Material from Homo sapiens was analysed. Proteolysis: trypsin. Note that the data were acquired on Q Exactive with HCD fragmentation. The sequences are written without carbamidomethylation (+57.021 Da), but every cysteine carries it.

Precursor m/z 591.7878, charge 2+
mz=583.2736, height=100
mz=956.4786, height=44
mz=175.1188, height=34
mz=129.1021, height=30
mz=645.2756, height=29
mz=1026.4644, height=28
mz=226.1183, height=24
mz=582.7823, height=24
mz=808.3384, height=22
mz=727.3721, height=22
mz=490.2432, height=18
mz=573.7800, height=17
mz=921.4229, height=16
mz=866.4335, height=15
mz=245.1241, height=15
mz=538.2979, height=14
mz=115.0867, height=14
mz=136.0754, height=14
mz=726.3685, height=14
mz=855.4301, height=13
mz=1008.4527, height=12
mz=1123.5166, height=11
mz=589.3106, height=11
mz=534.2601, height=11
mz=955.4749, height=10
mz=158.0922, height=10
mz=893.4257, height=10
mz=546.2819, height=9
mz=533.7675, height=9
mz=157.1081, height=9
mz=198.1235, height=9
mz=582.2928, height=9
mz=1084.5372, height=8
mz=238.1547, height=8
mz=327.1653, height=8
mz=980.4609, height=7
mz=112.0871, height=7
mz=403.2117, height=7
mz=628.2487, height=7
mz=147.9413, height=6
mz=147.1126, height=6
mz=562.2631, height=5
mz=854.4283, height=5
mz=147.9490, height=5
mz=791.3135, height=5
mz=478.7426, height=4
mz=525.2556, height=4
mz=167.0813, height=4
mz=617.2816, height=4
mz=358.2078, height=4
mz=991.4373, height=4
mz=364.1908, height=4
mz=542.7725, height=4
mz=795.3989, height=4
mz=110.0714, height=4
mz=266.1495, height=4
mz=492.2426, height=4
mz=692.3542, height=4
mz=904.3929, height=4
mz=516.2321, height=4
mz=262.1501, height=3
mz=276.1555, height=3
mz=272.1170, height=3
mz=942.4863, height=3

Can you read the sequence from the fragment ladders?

The precursor, m/z 591.7878 with charge state 2+, has neutral mass 1181.561 Da.

Take water plus a proton (19.018) as the start and read the y series from the C-terminus:
y1 175.1188: +156.1010 = R
y2 262.1501: +87.0313 = S
y4 538.2979: +276.1478 = perhaps L/I + Y (order unknown)
y6 795.3989: +257.1010 = perhaps A + W, or C(+57.02) + P, or E + Q (order unknown)
y7 866.4335: +71.0346 = A
y8 1026.4644: +160.0309 = C(+57.02)
From the last y ion up to MH+: 156.10 = R

b series, reading in from the N-terminus, initial value a proton (1.007):
b 516.2321: +515.2248 = residues left unassigned
b 645.2756: +129.0435 = E
b 808.3384: +163.0628 = Y
b 921.4229: +113.0845 = L/I
b 1008.4527: +87.0298 = S
(MH+ - H2O) less the final b ion: 156.11 = R

From b 516.2321, y 795.3989 and the neutral mass: 128.06 = Q

Spectrum assigned to RCAQEYLSR (calc. 1181.561 Da). The steps do not tell L from I, so the letters chosen there are not shown by the ladders.

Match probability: 99%
Ions assigned:
112.0871 immonium R-NH3
136.0754 immonium Y
157.1081 y1-H2O
158.0922 y1-NH3
175.1188 y1
245.1241 y2-NH3
262.1501 y2
358.2078 y3-NH3
516.2321 b4
538.2979 y4
582.7823 precursor-H2O^2
583.2736 precursor-NH3^2
617.2816 a5
628.2487 b5-NH3
645.2756 b5
791.3135 b6-NH3
795.3989 y6
808.3384 b6
866.4335 y7
893.4257 a7
904.3929 b7-NH3
921.4229 b7
980.4609 a8
1008.4527 b8
1026.4644 y8